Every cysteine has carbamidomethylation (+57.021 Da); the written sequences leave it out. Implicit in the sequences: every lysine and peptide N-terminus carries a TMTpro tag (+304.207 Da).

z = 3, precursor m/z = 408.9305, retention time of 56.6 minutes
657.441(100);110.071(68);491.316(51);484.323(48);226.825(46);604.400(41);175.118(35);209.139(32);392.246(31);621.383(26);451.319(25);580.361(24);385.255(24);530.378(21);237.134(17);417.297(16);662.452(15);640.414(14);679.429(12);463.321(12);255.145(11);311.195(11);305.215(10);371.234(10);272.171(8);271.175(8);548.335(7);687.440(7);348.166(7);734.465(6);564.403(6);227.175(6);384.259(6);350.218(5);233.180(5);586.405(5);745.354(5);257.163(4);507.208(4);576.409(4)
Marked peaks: y1 +R at 175.118, y2 +P at 272.171, y3 +L at 385.255, y4 +V at 484.323, y5 +H at 621.383, y5²⁺ at 311.195, y6 +L at 734.465, b1 +S at 392.246, b2 +V at 491.316, b3 +L at 604.400, b4²⁺ +H at 371.234, y2-NH3 at 255.145, a2 at 463.321, a3 at 576.409, int. HV-CO at 209.139, int. HV at 237.134, int. VLH at 350.218, imm. H at 110.071, tag ion at 305.215
Sequence: SVLHVLPR [0.99]
Modified residues: only the fixed ones; Formula: C50[13C]7H98N14[15N]2O13; Share of listed intensity explained: 57%; Protein match: Cell division protein FtsA (ftsA, Q6MIG8)

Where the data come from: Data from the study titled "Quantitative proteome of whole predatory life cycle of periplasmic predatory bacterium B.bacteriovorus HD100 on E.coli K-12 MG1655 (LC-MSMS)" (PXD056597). The sample material stems from Bdellovibrio bacteriovorus HD100. Experimental condition: strain: HD100 and K-12 MG1655; material: cell pellet; genotype: wild type; medium: Ca/HEPES buffer. Proteins were digested with trypsin. Source instrument: Orbitrap Fusion Lumos.